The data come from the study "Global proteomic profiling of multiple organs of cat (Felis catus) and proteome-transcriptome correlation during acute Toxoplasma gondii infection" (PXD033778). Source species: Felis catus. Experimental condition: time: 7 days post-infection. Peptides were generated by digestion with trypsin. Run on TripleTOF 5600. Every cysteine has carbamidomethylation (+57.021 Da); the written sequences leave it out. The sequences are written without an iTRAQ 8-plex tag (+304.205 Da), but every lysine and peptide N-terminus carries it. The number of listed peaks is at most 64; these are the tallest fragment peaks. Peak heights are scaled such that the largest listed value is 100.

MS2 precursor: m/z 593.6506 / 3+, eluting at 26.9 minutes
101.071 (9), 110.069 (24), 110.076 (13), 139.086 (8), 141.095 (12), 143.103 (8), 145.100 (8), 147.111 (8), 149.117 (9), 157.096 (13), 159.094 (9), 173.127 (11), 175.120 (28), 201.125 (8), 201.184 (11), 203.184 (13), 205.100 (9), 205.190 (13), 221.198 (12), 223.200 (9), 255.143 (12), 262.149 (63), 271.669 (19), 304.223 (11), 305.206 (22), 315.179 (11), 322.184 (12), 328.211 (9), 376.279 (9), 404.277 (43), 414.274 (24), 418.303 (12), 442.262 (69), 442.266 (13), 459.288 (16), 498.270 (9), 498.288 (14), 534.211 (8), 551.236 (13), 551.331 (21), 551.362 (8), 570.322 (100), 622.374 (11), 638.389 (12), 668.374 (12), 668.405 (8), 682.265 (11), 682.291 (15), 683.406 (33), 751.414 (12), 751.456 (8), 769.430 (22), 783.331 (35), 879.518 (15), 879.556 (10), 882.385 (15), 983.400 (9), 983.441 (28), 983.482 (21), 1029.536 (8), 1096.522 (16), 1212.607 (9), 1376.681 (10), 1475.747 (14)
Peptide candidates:
1. HQLITVTMSSDSR, 99%
Precursor mass error: +0.0 ppm
Share of listed intensity explained: 40%
Source protein: Dihydrolipoamide acetyltransferase component of pyruvate dehydrogenase complex (PDHX, A0ABI7YLK9)
Taxon: Felis catus
Fragment assignments:
y(1)+ 175.12
y(2)+ 262.15
y(5)+ 551.24
y(6)+ 682.29
y(7)+ 783.33
y(8)+ 882.39
y(9)+ 983.44
y(10)+ 1096.52
b(1)+ 442.27
b(2)+ 570.32
b(3)+ 683.41
y(5)-NH3+ 534.21
b(5)-H2O+ 879.52
a(1)+ 414.27
imm Q 101.07
imm H 110.07